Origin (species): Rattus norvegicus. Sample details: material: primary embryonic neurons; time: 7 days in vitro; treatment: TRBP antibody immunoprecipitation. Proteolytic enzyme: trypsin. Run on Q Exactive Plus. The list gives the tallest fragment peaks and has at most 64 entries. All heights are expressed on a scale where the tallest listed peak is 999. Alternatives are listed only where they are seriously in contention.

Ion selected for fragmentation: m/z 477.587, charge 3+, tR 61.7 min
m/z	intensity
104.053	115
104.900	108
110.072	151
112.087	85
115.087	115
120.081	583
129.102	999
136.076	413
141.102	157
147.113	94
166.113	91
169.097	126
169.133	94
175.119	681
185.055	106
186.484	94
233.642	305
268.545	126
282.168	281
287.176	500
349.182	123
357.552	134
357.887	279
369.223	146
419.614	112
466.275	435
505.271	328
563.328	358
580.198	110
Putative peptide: APPAELSMAPPPPR (confidence 0.90)
Monoisotopic mass: 1429.7388 Da
Intensity explained: 37%
Stretches of unproven order: A1-P2, P3-A9
Explained peaks: y1 175.119, y3 369.223, y4 466.275, y4^2 233.642, y5 563.328, y5^2 282.168, b2 169.097, a2 141.102, M immonium 104.053, R-NH3 immonium 112.087